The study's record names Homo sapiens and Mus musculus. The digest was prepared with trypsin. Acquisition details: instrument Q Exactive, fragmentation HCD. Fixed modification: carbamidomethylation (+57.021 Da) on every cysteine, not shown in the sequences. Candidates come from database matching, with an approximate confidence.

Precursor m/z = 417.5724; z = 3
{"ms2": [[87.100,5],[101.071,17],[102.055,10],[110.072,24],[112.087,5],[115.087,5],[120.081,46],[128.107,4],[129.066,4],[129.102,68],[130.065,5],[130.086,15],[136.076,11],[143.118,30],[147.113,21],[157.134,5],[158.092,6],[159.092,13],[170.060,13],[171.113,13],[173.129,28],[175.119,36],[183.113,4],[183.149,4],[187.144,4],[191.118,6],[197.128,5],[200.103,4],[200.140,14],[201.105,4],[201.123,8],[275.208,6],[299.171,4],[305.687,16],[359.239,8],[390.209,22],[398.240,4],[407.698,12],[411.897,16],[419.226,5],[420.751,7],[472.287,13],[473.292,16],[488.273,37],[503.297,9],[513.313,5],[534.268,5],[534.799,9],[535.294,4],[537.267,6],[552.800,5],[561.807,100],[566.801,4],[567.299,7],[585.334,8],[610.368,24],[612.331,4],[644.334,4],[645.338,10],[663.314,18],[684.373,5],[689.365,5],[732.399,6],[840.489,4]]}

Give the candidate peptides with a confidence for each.
KFSRFPEALR - 99%

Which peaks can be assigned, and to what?
102.055 is E immonium, 112.087 is R-NH3 immonium, 120.081 is F immonium, 158.092 is y1-NH3, 175.119 is y1, 359.239 is y3, 411.897 is precursor-NH3^3+, 488.273 is y4, 552.800 is y9-H2O^2+, 561.807 is y9^2+, 585.334 is y5, 732.399 is y6

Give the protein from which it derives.
26S proteasome non-ATPase regulatory subunit 2 (PSMD2, Q13200, Homo sapiens), residues 258 to 267 (other genes whose proteins hold it: 1).

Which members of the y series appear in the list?
y1, y3, y4, y5, y6 and y9.

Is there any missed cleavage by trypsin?
2 skipped, after K1 and R4.